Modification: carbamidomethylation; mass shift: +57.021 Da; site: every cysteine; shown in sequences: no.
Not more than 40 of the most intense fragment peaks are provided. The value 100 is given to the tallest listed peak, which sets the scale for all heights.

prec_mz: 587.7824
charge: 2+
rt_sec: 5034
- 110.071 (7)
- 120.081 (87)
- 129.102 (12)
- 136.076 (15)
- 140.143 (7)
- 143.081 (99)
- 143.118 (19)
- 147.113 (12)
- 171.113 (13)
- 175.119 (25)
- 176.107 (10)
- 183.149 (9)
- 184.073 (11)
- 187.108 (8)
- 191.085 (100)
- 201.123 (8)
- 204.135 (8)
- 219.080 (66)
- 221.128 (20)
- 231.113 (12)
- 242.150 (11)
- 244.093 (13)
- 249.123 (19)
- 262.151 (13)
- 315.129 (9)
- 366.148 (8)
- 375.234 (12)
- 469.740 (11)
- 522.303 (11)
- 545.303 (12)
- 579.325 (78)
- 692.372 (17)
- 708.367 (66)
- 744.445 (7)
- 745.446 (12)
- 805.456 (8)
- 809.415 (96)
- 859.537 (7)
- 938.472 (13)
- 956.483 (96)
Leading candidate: SMFTEGFLSR [high, 99%]
Modifications: none
Chemical formula: C52H79N13O16S
Precursor error: +1.2 ppm
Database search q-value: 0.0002
Source protein: glutamine--tRNA ligase (A0A0F7SI40)
Protein positions: 224-233
Protein's organism: Phaffia rhodozyma
Neutral mass: 1173.550 Da
Assigned peaks: {"a2": 191.09, "y7": 809.42, "y8": 956.48, "F immonium": 120.08, "y5": 579.33, "b2": 219.08, "y6": 708.37, "y1": 175.12, "int(FT-28)": 221.13, "int(FT)": 249.12, "y8-18": 938.47, "y2": 262.15, "int(FT-18)": 231.11, "y3": 375.23, "y8-18(2+)": 469.74, "y4": 522.30, "int(LS)": 201.12, "b3": 366.15}

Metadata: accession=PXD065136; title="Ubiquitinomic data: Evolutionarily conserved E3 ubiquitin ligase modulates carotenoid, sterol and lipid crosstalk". Taxon: Phaffia rhodozyma. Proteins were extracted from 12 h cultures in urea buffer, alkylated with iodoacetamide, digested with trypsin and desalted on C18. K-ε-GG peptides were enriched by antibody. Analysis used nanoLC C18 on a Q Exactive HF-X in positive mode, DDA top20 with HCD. Sample conditions: strain: CBS 6938; genotype: wild type; material: cells; time: 12 h culture; extract: K-ε-GG ubiquitin remnant peptide enrichment. Digestion of the proteins employed trypsin. Peptides were fragmented with HCD and the spectra were recorded on Q Exactive HF-X.